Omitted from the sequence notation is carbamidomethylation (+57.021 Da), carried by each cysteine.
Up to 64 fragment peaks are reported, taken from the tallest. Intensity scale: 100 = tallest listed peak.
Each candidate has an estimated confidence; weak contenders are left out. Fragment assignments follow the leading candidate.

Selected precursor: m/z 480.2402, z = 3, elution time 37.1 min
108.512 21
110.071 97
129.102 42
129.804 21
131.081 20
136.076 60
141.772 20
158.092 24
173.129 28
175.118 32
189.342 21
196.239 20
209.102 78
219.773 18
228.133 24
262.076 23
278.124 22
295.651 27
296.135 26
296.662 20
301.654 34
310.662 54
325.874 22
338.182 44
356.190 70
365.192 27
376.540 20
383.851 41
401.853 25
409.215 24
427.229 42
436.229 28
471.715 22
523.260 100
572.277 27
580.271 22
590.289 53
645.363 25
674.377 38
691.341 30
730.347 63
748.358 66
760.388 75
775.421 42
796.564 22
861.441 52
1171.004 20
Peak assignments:
523.26	b5+
110.07	imm(H)
209.10	int. HA
356.19	y3+
748.36	y7+
730.35	y7-H2O+
136.08	imm(Y)
310.66	b6++
590.29	y5+
338.18	y3-H2O+
427.23	y4+
301.65	b6-H2O++
691.34	b7+
436.23	b4+
365.19	b3+
295.65	y5++
572.28	y5-H2O+
296.14	int. HAS
228.13	b2+
409.22	y4-H2O+
278.12	int. HAS-H2O
Possible peptides:
- VQHASPAGTYAHTV: 0.99
Modifications: none | Formula: C63H95N19O20 | Theoretical neutral mass: 1437.7001 Da | Explained intensity: 58% | Backbone bonds with an ion: 9 of 13 | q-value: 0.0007 | Precursor neutral mass: 1437.699 Da | Order not shown by the fragments: V1-Q2, G8-T9, H12-V14

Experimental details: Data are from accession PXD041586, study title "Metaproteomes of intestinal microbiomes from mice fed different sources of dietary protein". Experimental condition: strain: C57BL/6J; material: feces; treatment: 20% casein protein diet. Peptides were produced with trypsin as the protease. Mass spectrometer: Q Exactive HF. Fragmentation method: HCD.